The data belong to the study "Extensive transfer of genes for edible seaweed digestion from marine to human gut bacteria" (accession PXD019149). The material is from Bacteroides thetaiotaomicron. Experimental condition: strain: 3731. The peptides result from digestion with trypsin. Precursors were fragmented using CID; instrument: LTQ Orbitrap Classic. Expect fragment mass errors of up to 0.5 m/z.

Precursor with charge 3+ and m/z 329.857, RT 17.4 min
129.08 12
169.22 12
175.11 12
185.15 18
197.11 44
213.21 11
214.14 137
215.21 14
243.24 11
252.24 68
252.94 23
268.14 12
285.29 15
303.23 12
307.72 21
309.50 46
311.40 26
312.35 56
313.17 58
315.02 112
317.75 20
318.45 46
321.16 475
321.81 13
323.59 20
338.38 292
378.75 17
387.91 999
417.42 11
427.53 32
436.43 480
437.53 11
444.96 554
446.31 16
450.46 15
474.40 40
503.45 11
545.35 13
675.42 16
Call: VNVGDTVKR (confidence 99%)
PTMs: none
Formula: C41H74N14O14
Calculated monoisotopic mass: 986.5509 Da
Matched intensity: 57%
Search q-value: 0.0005
Measured neutral mass: 986.549 Da
Residues whose order the peaks leave open: G4-D5, T6-R9
Interpreted peaks: 252.24 -> y4^2, 338.38 -> y6^2, 387.91 -> y7^2, 444.96 -> y8^2, 214.14 -> b2, 313.17 -> b3, 197.11 -> b2-NH3